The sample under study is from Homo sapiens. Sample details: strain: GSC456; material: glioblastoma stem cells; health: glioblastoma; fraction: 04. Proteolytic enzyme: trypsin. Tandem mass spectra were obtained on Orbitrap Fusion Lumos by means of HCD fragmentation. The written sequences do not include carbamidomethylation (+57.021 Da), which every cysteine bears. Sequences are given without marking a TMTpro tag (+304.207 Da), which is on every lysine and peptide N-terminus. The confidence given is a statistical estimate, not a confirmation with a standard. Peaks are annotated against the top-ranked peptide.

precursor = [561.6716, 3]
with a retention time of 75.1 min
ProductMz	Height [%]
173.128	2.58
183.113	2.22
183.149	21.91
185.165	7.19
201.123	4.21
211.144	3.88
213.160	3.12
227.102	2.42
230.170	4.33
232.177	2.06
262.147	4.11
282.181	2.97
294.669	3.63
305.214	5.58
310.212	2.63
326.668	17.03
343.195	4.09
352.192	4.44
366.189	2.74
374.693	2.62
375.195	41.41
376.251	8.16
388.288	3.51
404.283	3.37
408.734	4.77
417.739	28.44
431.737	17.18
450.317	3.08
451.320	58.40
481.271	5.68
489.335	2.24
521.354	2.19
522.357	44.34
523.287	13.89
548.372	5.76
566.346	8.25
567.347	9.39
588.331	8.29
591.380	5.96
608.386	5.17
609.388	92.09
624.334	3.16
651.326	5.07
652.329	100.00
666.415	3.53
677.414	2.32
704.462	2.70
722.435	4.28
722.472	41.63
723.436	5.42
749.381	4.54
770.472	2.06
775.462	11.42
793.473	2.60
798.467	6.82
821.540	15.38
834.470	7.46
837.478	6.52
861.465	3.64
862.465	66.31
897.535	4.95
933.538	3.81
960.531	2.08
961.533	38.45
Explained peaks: 652.329 [b3], 609.388 [y3], 862.465 [b5], 451.320 [y1], 522.357 [y2], 722.472 [y4], 961.533 [b6], 183.149 [int. PI-CO], 821.540 [y5], 523.287 [b2], 588.331 [b3-CH4SO], 376.251 [b1], 834.470 [a5], 185.165 [int. IV-CO], 798.467 [b5-CH4SO], 591.380 [y3-H2O], 305.214 [cleaved tag], 897.535 [b6-CH4SO], 749.381 [b4], 201.123 [int. IS], 211.144 [int. PI], 933.538 [a6], 624.334 [a3], 213.160 [int. IV], 704.462 [y4-H2O], 310.212 [int. PIV], 173.128 [int. IS-CO], 227.102 [int. EP], 183.113 [int. IS-H2O]
Top hit: AM[Oxidation]EPIVISAK
Confidence: firm, 99%
Mods: oxidation on M2; Elemental formula: C63[13C]14H133N13[15N]4O21S; Theoretical neutral mass: 1681.9934 Da; Mass error: -0.2 ppm; Share of listed intensity explained: 71%; Cleavages seen: 9 of 9; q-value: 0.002; From protein: Talin-1 (TLN1, Q9Y490); Residues: 1595-1604; Protein's organism: Homo sapiens; Order not shown by the fragments: none